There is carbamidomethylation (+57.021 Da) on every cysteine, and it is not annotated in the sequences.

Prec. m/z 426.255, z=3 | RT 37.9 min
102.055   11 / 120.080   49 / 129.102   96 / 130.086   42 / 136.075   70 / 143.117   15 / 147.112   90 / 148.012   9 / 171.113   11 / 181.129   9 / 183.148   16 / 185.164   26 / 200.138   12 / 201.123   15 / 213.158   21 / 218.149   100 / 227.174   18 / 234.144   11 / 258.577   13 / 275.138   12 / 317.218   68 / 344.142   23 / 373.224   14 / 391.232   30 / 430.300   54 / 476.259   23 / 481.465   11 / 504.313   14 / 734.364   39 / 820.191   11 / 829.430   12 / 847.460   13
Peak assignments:
m/z 147.112: y1
m/z 218.149: y2
m/z 317.218: y3
m/z 430.300: y4
m/z 391.232: b3
m/z 504.313: b4
m/z 734.364: b6
m/z 847.460: b7
m/z 129.102: y1-H2O
m/z 130.086: y1-NH3
m/z 200.138: y2-H2O
m/z 201.123: y2-NH3
m/z 275.138: b2-NH3
m/z 373.224: b3-H2O
m/z 829.430: b7-H2O
m/z 143.117: internal VA-CO
m/z 171.113: internal VA
m/z 185.164: internal VL-CO
m/z 213.158: internal VL
m/z 227.174: internal LI
m/z 344.142: internal LDD
m/z 136.075: immonium Y
Best hit: KYVLDDLIVAK (confidence 0.99)
PTMs: none; Elemental formula: C60H101N13O17; Theoretical neutral mass: 1275.7438 Da; Share of listed intensity explained: 83%

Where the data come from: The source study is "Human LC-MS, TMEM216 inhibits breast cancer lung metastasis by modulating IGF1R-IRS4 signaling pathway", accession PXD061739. The sample was prepared from Homo sapiens. The sample: strain: 293FT; material: cells; genotype: Flag-TMEM216 expression; treatment: Flag pull-down, bait TMEM216; extract: anti-Flag affinity eluate, SDS-PAGE gel band. Proteolysis: trypsin. Recorded with HCD fragmentation (instrument: Q Exactive).